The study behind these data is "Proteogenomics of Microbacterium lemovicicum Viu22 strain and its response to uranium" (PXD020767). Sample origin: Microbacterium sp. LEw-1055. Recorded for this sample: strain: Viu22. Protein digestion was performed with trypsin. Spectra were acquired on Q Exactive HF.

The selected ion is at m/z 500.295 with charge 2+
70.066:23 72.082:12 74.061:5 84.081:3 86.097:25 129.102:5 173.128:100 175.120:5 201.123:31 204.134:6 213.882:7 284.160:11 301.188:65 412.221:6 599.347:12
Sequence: SLTVVAQPGK, fairly high
Elemental formula: C44H78N12O14
Theoretical neutral mass: 998.5760 Da
Intensity explained: 96%
Bonds covered: 4 of 9
Order not shown by the fragments: S1-L2, T3-V4, V5-Q7, G9-K10
Annotation: 173.13: a2, 301.19: y3, 201.12: b2, 86.10: immonium L/I, 70.07: immonium P, 72.08: immonium V, 599.35: y6, 284.16: b3-H2O, 204.13: y2, 412.22: y4-NH3, 129.10: y1-H2O, 74.06: immonium T, 84.08: immonium K-NH3